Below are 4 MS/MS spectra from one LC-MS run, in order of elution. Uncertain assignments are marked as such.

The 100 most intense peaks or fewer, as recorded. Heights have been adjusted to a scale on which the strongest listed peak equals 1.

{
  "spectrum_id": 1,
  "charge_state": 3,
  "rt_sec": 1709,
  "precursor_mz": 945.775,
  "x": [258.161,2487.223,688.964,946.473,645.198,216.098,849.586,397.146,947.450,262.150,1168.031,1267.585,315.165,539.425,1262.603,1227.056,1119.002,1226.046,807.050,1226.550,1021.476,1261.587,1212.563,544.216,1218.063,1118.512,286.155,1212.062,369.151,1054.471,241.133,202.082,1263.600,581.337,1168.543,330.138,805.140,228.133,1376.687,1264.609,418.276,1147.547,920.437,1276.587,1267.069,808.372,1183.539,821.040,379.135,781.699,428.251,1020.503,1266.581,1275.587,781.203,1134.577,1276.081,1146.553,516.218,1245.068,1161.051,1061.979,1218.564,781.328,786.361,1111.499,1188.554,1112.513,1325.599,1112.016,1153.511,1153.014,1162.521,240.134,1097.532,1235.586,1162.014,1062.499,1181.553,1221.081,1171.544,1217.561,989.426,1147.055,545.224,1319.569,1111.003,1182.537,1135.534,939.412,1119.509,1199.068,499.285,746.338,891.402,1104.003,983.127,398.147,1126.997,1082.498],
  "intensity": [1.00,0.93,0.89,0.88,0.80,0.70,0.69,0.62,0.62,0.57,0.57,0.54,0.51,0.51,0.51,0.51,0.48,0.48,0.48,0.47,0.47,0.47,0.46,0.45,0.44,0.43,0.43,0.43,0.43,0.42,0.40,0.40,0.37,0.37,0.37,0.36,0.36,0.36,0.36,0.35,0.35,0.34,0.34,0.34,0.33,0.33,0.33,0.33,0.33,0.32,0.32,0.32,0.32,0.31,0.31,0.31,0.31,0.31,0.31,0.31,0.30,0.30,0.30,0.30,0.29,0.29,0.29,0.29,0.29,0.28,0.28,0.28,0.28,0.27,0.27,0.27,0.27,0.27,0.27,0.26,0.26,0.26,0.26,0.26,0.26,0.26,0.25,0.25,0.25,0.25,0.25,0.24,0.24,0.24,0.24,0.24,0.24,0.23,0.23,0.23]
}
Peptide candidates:
* ASGGAGAGAAAPGTAAEGGAGGEGLR[+10.0083]GAM[+15.9949]DVER[+10.0083] (possible, 40%)
Measured neutral mass: 2834.303 Da
Fragment matches: {"216.10": "b3", "746.34": "y6", "1118.51": "y24²⁺", "1182.54": "y26²⁺", "1212.06": "b30²⁺", "1212.56": "b30²⁺ 13C", "1218.06": "y27²⁺", "1218.56": "y27²⁺ 13C", "1261.59": "b31²⁺", "1325.60": "b18"}

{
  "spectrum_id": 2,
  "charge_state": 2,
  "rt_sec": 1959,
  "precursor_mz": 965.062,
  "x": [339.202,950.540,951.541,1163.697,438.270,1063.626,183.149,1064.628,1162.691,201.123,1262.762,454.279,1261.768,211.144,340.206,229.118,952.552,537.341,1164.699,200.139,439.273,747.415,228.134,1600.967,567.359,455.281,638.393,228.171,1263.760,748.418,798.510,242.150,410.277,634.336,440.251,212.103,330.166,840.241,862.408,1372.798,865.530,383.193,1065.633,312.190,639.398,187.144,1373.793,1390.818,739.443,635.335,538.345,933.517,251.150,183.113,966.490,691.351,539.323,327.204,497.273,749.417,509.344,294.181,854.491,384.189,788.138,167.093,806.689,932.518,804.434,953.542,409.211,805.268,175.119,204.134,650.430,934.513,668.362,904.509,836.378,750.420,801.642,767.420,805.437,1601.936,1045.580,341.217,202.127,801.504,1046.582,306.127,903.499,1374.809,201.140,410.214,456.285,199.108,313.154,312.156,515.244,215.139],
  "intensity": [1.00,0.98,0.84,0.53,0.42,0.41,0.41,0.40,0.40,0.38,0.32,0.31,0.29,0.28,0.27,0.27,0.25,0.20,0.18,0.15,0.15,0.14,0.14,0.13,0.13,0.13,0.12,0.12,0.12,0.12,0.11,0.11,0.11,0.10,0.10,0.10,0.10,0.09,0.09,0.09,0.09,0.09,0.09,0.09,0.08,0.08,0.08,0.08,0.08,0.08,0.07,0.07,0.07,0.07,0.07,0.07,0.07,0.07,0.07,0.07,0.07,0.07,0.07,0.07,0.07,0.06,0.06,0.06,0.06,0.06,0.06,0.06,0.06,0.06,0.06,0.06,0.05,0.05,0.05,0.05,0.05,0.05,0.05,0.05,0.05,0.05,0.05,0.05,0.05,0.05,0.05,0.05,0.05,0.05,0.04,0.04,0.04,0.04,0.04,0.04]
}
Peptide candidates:
* DITPLQVVLPNTALH[+57.0215]LK (possible, 60%)
* DITPLQVVLPNTALHLK[+57.0215] (unlikely, 10%)
Positional isomers that this scan does not fully resolve.
Measured neutral mass: 1928.109 Da
Fragment matches (first sequence): {"201.12": "a2", "202.13": "a2 13C", "229.12": "b2", "294.18": "int ITP-H2O", "312.16": "b3-H2O", "312.19": "int ITP", "327.20": "int QVV", "330.17": "b3", "339.20": "int PLQ", "340.21": "int PLQ 13C", "341.22": "int LQV", "384.19": "int PNTA", "409.21": "b4-H2O", "438.27": "int PLQV", "439.27": "int PLQV 13C", "440.25": "int TPLQ", "454.28": "y3", "455.28": "y3 13C", "456.29": "y3 13C2", "497.27": "int PNTAL", "537.34": "int PLQVV", "538.35": "int PLQVV 13C", "567.36": "y4", "638.39": "y5", "639.40": "y5 13C", "668.36": "b6", "691.35": "int PNTALH[+57.0215]", "739.44": "y6", "767.42": "b7", "932.52": "y8-H2O", "933.52": "y8-NH3", "934.51": "y8-NH3 13C", "950.54": "y8", "951.54": "y8 13C", "952.55": "y8 13C2", "1063.63": "y9", "1064.63": "y9 13C", "1065.63": "y9 13C2", "1162.69": "y10", "1163.70": "y10 13C", "1164.70": "y10 13C2", "1261.77": "y11", "1262.76": "y11 13C", "1263.76": "y11 13C2", "1372.80": "y12-NH3", "1373.79": "y12-NH3 13C"}

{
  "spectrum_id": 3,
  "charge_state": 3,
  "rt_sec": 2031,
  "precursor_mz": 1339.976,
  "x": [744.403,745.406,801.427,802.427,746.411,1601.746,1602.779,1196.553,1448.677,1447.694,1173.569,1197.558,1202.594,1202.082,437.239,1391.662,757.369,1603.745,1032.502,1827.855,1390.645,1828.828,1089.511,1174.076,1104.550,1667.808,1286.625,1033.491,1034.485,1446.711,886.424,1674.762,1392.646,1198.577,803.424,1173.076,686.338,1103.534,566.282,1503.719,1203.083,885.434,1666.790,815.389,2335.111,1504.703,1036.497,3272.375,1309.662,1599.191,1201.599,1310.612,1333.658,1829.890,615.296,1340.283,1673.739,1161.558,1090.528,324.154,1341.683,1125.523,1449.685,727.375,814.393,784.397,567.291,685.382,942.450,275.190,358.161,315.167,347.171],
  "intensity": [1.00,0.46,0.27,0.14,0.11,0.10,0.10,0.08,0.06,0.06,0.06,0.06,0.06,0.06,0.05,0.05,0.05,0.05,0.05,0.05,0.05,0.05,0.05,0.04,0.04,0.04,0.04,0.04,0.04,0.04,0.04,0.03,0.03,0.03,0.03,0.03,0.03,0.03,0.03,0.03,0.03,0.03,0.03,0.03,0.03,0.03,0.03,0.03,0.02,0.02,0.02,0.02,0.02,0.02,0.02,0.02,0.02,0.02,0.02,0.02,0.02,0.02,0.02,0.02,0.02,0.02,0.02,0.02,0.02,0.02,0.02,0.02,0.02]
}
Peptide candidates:
* KEIEDAAQFATADPE[+57.0215]PPLEELGYHIYSSDPPFEVR (unlikely, 15%)
* KEIEDAAQFATADPEPPLE[+57.0215]ELGYHIYSSDPPFEVR (unlikely, 5%)
* KEIEDAAQFATADPEPPLEE[+57.0215]LGYHIYSSDPPFEVR (unlikely, 5%)
* KEIEDAAQFATADPEPPLEELGYH[+57.0215]IYSSDPPFEVR (unlikely, 5%)
Positional isomers that this scan does not fully resolve.
Measured neutral mass: 4016.906 Da
Fragment matches (first sequence): {"347.17": "int AQF", "358.16": "int IED", "437.24": "int PPLE", "566.28": "int PPLEE", "615.30": "b5", "686.34": "b6", "727.38": "y6-NH3", "744.40": "y6", "745.41": "y6 13C", "746.41": "y6 13C2", "757.37": "b7", "885.43": "b8", "1032.50": "b9", "1033.49": "y9", "1103.53": "b10", "1173.08": "y20²⁺", "1173.57": "y20²⁺ 13C", "1174.08": "y20²⁺ 13C2", "1196.55": "y10", "1197.56": "y10 13C", "1286.63": "b23²⁺", "1309.66": "y11", "1390.65": "b13", "1446.71": "y12", "1666.79": "y14", "1673.74": "b15", "2335.11": "b21-NH3"}

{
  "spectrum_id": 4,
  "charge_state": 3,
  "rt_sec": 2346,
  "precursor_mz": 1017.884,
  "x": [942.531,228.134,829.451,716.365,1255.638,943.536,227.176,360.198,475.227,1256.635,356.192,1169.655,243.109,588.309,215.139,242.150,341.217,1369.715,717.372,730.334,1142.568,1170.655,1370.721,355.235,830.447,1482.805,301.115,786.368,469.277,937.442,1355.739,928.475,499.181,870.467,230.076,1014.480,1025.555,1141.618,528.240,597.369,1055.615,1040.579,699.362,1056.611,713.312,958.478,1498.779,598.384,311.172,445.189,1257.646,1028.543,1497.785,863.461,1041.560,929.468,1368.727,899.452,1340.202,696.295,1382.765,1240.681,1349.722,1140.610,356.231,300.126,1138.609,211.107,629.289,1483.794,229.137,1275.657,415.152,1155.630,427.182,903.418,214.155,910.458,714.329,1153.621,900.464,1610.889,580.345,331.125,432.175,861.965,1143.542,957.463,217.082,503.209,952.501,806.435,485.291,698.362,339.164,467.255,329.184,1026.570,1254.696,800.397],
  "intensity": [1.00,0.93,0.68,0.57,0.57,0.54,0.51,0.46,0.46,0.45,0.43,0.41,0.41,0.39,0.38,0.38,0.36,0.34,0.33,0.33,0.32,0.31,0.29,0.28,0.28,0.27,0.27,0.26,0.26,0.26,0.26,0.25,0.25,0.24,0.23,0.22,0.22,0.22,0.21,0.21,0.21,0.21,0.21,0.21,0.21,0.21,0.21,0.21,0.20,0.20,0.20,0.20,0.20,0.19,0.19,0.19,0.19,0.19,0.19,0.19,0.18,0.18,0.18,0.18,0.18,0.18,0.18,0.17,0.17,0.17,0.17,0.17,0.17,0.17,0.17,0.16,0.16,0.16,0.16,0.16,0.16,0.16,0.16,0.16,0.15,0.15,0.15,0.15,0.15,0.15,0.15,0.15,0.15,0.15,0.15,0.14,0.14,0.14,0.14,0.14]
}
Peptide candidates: unassigned
Measured neutral mass: 3050.630 Da

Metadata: Organism of origin: Mus musculus. Differentiated mouse C2C12 myotubes were pulse-labelled with heavy SILAC amino acids for 6 or 7 hours. Mitochondrial complexes were separated by blue native PAGE and the gel was cut into 48 slices, to measure protein exchange rates within mitochondrial complexes. Sample conditions: strain: C2C12; material: differentiated myotubes, mitochondrial fraction; treatment: pulsed SILAC heavy arginine and lysine; time: 6 hours labelling. For digestion, trypsin was used. Instrument: Q Exactive; fragmentation: HCD.